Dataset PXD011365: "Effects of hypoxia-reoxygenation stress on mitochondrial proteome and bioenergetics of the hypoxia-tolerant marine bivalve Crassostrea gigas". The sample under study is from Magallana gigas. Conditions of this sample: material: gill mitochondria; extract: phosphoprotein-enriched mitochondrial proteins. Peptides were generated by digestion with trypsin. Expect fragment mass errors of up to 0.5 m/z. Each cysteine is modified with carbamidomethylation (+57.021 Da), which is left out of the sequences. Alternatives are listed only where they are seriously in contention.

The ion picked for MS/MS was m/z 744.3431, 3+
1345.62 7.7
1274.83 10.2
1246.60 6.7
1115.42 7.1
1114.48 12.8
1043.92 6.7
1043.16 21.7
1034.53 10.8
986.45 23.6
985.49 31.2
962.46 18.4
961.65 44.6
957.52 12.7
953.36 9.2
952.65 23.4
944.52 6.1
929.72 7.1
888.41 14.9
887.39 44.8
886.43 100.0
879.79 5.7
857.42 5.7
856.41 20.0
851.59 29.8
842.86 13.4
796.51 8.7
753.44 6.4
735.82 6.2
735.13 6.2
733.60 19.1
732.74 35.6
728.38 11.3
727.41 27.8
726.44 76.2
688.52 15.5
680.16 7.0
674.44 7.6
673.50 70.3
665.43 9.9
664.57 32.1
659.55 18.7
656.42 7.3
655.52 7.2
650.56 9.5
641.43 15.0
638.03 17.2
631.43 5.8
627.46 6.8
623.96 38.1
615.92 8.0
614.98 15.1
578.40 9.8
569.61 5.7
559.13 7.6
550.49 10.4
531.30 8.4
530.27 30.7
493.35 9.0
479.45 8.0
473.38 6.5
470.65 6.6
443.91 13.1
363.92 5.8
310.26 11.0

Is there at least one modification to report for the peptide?
The answer is no.

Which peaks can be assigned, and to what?
y2 +YK 310.26 | y3 +Y 473.38 | y4 +G 530.27 | y6 +PV 726.44 | y6++ 363.92 | y7 +C 886.43 | y7++ 443.91 | y8 +V 985.49 | y8++ 493.35 | y9 +E 1114.48 | y10++ +C 638.03 | y11++ +T 688.52 | b5 641.43 | b7 +SQ 856.41 | b8 +T 957.52 | b8++ 479.45 | b9++ +C 559.13 | b10 +E 1246.60 | b10++ 623.96 | b11 +V 1345.62 | b11++ 673.50 | b12++ +C 753.44 | b14++ +PV 851.59 | b15++ +G 879.79 | b16++ +Y 961.65 | b17++ +Y 1043.16 | b9-H2O++ 550.49 | b10-H2O++ 614.98 | b11-H2O++ 664.57 | b16-H2O++ 952.65 | b14-NH3++ or b14-H2O++ 842.86 | y4 13C 531.30 | y6 13C 727.41 | b7 13C 857.42 | y7 13C 887.39 | y8 13C 986.45 | y9 13C 1115.42

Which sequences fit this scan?
IRNEQSQTCEVCPVGYYK 99%